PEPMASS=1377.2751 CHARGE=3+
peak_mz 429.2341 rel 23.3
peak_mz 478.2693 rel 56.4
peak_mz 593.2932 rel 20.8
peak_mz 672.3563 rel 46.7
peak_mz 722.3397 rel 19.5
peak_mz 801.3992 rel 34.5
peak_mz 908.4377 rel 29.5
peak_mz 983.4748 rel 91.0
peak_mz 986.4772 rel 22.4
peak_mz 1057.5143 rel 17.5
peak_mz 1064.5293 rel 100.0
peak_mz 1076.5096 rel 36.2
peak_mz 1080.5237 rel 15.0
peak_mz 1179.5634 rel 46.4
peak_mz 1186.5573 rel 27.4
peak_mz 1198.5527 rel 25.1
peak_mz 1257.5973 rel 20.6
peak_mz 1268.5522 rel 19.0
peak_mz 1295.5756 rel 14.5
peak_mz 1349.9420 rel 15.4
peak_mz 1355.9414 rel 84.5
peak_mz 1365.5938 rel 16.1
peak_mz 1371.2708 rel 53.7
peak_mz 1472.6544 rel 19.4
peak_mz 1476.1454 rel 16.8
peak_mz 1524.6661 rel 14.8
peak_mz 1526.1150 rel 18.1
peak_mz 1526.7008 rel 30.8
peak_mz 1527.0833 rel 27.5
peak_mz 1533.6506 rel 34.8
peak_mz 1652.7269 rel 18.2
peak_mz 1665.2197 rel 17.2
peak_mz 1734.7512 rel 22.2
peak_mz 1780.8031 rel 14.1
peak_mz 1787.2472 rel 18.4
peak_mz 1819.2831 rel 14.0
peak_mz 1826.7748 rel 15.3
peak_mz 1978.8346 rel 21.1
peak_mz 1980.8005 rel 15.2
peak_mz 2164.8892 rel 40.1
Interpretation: VEVTKDEGQAEATNM[+15.9949]DEDADGKKEQTDDGVSVEDTVMK
Confidence: firm
PTMs: oxidation on M15
Elemental formula: C165H269N45O74S2
Calculated monoisotopic mass: 4128.8111 Da
Precursor mass error: -1.8 ppm
Measured neutral mass: 4128.803 Da
Order not shown by the fragments: V1-T4, G8-Q9, T13-D16, E17-D18, A19-D20, G21-K23, E24-D27, G29-V30, S31-V32, T35-K38
Ions assigned: 1064.5293 y10 | 983.4748 y18 2+ | 1355.9414 prec-CH4SO 3+ | 478.2693 y4 | 1371.2708 prec-H2O 3+ | 672.3563 b6 | 1179.5634 y11 | 2164.8892 b20 | 1076.5096 y20 2+ | 1533.6506 b28 2+ | 801.3992 b7 | 908.4377 y8 | 1186.5573 b11 | 1198.5527 y22 2+ | 429.2341 b4 | 986.4772 b9 | 1734.7512 b16 | 1978.8346 b18 | 593.2932 y5 | 1257.5973 b12 | 722.3397 y6 | 1787.2472 y33 2+ | 1652.7269 y15 | 1057.5143 b10 | 1665.2197 y31 2+ | 1476.1454 b27 2+ | 1826.7748 b34 2+

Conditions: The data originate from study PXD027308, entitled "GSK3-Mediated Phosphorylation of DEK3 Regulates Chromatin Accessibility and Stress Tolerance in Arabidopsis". The analysed material came from Arabidopsis thaliana. Protein cleavage by trypsin. Instrument: Q Exactive; fragmentation: HCD.